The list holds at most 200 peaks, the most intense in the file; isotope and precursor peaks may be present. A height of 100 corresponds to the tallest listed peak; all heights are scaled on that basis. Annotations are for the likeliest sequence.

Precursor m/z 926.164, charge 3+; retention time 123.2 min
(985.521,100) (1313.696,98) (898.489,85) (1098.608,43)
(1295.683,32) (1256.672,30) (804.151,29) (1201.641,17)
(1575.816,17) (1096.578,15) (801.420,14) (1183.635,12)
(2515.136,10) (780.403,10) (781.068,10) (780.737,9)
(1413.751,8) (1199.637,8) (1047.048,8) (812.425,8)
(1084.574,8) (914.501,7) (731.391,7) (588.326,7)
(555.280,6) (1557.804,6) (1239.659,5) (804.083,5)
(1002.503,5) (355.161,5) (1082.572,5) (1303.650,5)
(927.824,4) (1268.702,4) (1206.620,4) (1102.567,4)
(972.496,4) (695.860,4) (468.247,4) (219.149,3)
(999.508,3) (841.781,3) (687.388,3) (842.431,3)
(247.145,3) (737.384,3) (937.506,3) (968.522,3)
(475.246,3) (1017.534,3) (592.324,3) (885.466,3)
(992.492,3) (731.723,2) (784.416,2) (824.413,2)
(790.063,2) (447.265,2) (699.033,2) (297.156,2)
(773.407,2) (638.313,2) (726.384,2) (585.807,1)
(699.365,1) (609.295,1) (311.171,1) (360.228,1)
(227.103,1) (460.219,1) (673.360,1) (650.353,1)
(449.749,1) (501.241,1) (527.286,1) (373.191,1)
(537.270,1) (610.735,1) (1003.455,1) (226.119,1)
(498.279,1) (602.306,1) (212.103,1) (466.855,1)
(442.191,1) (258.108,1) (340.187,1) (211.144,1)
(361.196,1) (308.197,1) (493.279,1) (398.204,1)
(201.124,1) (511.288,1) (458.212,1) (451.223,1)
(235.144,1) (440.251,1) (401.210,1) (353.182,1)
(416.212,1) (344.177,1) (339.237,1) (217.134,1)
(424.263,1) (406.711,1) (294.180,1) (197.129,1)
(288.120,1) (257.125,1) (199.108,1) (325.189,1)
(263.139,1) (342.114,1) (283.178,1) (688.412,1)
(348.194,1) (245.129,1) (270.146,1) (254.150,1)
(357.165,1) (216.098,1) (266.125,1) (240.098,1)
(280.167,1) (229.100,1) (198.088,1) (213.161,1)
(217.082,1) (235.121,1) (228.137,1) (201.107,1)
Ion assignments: 361.196 is y_2 +WR | 475.246 is y_3 +N | 588.326 is y_4 +L | 687.388 is y_5 +V | 898.489 is y_7 +PN | 449.749 is y_7++ | 985.521 is y_8 +S | 1098.608 is y_9 +L | 1199.637 is y_10 +T | 1256.672 is y_11 +G | 1313.696 is y_12 +G | 1575.816 is y_14 +YV | 247.145 is b_2 +FV | 360.228 is b_3 +L | 447.265 is b_4 +S | 673.360 is b_6 +PE | 801.420 is b_7 +Q | 914.501 is b_8 +I | 1102.567 is b_10 +ST | 1201.641 is b_11 +V | 344.177 is y_2-NH3 | 458.212 is y_3-NH3 | 784.416 is y_6-NH3 | 1239.659 is y_11-NH3 | 1295.683 is y_12-H2O | 1557.804 is y_14-H2O | 1084.574 is b_10-H2O | 1183.635 is b_11-H2O | 219.149 is a_2 | 198.088 is int GGT-H2O | 199.108 is int PE-CO | 201.124 is int LS | 212.103 is int PN | 213.161 is int VL | 216.098 is int GGT | 227.103 is int PE | 235.144 is int VY-CO | 240.098 is int EQ-H2O | 258.108 is int EQ | 263.139 is int VY | 311.171 is int PNV | 355.161 is int PEQ | 398.204 is int SPNV | 442.191 is int SPEQ | 468.247 is int PEQI | 555.280 is int PEQIS
What it could be:
* FVLSPEQISTVYVGGTLSPNVLNWR (99%)
PTMs: none | Molecular formula: C128H198N32O37 | Calculated mass: 2775.4596 Da | Bonds covered: 18 of 24 | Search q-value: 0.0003 | Species: Mus musculus | Measured neutral mass: 2775.470 Da | Specificity: one end was not made by the enzyme

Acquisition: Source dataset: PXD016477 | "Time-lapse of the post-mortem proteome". This one is from Mus musculus. Digestion: trypsin. Instrument | Q Exactive.